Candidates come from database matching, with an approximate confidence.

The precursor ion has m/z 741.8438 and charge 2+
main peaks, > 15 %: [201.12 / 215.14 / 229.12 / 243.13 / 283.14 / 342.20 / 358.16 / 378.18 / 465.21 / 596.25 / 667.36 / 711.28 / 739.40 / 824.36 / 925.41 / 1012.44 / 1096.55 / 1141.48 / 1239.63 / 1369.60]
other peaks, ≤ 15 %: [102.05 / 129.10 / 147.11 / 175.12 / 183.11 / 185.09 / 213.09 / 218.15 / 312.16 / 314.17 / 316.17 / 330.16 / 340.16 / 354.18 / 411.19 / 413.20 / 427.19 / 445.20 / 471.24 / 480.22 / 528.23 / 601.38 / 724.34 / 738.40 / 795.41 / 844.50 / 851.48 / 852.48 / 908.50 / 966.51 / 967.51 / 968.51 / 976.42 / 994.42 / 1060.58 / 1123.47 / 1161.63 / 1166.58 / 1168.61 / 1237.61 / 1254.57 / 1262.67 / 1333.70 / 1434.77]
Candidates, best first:
1. IDLESTIDMSC[Carbamidomethyl]AK (99%)
Molecular formula: C60H103N15O24S2; Cleavages seen: 12 of 12; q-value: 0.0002; Observed mass: 1481.673 Da; Order not fixed by the main ion series: none
Fragment ions:
ion	m/z
y1	147.11
y2	218.15
y3	378.18
y4	465.21
y5	596.25
y6	711.28
y7	824.36
y8	925.41
y9	1012.44
y10	1141.48
y11	1254.57
y12	1369.60
b2	229.12
b3	342.20
b4	471.24
y1-H2O	129.10
y9-H2O	994.42
y10-H2O	1123.47
a2	201.12
internal-TI	215.14
internal-LE	243.13
internal-LES-H2O	312.16
internal-LES	330.16
internal-DLE	358.16
imm(E)	102.05

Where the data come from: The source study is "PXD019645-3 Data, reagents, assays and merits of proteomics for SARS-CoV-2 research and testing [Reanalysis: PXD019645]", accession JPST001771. Digestion of the proteins employed trypsin. The experiment used Orbitrap Fusion Lumos as its mass spectrometer.